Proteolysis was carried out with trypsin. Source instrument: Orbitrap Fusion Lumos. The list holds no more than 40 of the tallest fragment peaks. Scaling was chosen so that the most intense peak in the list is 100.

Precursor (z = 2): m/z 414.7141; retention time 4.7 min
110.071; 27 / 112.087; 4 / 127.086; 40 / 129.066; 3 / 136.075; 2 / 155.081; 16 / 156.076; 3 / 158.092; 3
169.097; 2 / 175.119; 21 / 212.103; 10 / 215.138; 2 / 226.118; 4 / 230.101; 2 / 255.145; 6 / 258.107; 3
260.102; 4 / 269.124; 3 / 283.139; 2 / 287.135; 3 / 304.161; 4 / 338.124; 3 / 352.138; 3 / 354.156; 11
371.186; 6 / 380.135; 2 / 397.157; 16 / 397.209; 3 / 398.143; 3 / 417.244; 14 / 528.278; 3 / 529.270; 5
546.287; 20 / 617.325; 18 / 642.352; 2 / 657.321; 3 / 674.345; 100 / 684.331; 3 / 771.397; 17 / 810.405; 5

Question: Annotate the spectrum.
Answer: 112.087 -> immonium R-NH3; 127.086 -> a2; 129.066 -> int(GA); 155.081 -> b2; 158.092 -> y1-NH3; 175.119 -> y1; 212.103 -> b3; 226.118 -> int(PGA); 255.145 -> a4; 258.107 -> int(GAE); 283.139 -> b4; 287.135 -> y2-NH3; 304.161 -> y2; 417.244 -> y3; 528.278 -> y4-H2O; 546.287 -> y4; 617.325 -> y5; 657.321 -> y6-NH3; 674.345 -> y6; 771.397 -> y7

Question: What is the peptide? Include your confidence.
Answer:
* GPGAELER 99%

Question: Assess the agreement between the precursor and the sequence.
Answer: Calculated m/z 414.7141 implies an error of -0.1 ppm.